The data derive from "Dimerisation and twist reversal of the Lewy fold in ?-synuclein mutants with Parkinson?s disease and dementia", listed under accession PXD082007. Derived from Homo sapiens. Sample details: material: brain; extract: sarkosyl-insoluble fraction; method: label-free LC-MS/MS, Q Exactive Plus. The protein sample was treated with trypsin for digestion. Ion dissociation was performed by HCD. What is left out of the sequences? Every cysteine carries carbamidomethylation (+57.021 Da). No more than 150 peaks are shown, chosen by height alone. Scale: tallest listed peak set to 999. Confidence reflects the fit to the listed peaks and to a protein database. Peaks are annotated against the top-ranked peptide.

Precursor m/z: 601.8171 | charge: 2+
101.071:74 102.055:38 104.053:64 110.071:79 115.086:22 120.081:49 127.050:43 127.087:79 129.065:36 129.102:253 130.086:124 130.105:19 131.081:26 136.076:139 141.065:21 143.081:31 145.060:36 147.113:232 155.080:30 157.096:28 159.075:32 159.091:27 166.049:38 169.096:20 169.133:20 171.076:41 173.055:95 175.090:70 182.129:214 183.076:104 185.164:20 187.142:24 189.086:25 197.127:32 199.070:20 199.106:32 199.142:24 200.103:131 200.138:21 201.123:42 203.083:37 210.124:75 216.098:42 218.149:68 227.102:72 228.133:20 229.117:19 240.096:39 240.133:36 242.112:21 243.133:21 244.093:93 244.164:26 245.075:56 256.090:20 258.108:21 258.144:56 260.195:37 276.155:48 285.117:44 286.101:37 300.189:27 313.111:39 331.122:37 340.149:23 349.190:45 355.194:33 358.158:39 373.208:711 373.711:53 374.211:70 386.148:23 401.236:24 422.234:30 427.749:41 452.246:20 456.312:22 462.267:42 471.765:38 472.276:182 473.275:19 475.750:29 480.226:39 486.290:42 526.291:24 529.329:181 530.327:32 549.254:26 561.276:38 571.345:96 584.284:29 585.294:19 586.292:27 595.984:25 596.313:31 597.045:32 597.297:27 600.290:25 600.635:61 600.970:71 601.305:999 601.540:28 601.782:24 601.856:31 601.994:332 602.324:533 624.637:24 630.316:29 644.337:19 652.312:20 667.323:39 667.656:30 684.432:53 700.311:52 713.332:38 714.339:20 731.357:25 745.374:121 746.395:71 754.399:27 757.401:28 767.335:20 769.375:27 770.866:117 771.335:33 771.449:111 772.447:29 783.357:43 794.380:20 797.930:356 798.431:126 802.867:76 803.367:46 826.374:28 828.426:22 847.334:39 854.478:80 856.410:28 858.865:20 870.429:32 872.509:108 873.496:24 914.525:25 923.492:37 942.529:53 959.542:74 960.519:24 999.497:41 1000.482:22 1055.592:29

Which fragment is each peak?
y1	147.113
y2	276.155
y3	373.208
y4	472.276
y5	571.345
y6	684.432
y8	872.509
y9	959.542
b2	173.055
b3	244.093
b4	331.122
b8	731.357
y1-H2O	129.102
y1-NH3	130.086
y2-H2O	258.144
y3-H2O	355.194
y8-H2O++	427.749
y9-NH3++	471.765
b4-H2O	313.111
a2	145.060
a3	216.098
internal-SLV	300.189
internal-TSLV	401.236
E immonium	102.055
y1-H2O M+1	130.105
y3 M+1	374.211
y4 M+1	473.275

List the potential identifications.
GDASTSLVVPEK
Conf.: confident

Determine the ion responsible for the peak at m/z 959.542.
The ion at m/z 959.542 is y9, corresponding to the last 9 residues (STSLVVPEK), charge 1+.

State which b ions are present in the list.
b2, b3, b4 and b8.

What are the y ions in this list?
y1, y2, y3, y4, y5, y6, y8 and y9.

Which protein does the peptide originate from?
Phosphofurin acidic cluster sorting protein 1 (PACS1, Q6VY07), residues 467 to 478.